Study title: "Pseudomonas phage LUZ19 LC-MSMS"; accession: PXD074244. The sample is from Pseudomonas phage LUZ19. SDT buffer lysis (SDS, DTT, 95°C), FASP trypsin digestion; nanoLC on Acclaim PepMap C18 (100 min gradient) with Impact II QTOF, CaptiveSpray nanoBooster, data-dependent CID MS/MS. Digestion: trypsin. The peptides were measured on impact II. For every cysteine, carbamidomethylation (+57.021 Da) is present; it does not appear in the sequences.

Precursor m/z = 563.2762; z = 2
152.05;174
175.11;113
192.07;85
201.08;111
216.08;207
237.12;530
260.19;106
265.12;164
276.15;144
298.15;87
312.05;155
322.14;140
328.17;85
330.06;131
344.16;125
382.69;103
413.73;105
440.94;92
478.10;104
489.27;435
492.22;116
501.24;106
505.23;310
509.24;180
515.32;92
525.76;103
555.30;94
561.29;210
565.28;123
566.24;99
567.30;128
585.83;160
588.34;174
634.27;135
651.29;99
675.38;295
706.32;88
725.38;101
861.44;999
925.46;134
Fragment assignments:
175.11	y1
237.12	a2
265.12	b2
322.14	b3
489.27	y5
588.34	y6
675.38	y7
861.44	y9
Rank 1: TYGESVGSAVR
How sure: 99%
Theoretical neutral mass: 1124.5462 Da
Precursor mass error: -7.4 ppm
Bonds covered: 6 of 10
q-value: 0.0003
Taxon: Pseudomonas phage
Precursor neutral mass: 1124.538 Da
Order not fixed by the main ion series: T1-Y2, G7-V10